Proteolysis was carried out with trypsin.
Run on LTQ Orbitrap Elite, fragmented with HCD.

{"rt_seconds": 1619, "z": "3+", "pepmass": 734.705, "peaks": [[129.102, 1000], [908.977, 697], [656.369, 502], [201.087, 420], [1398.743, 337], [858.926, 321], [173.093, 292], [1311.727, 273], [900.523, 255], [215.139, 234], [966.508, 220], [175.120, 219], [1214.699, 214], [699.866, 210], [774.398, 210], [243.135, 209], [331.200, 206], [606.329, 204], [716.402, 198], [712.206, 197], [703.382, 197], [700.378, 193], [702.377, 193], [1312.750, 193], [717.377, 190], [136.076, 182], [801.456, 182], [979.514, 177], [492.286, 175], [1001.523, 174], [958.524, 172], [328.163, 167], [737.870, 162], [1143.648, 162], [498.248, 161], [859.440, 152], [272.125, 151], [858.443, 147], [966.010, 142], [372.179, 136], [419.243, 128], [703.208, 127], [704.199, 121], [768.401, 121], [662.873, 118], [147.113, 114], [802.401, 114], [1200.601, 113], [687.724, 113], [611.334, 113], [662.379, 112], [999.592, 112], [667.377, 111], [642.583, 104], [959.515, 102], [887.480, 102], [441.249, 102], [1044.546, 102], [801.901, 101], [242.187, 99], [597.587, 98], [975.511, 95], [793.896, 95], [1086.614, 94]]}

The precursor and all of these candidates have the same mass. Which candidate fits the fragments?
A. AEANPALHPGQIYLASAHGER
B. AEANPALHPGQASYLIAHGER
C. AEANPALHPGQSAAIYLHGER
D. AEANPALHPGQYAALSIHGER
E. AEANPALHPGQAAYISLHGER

The answer is C. Counting the matched b and y ions gives 9 for A, 10 for B, 13 for C, 10 for D and 10 for E.

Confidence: very strong
Assigned peaks:
mz,ion
136.076,imm Y
173.093,a2
175.120,y1
201.087,b2
272.125,b3
419.243,PALH internal
498.248,y4
611.334,y5
699.866,y13^2
768.401,y14^2
774.398,y6
887.480,y7
908.977,y17^2
958.524,y8
966.010,y18^2
966.508,y18^2 isotope
1001.523,y19^2
1398.743,y13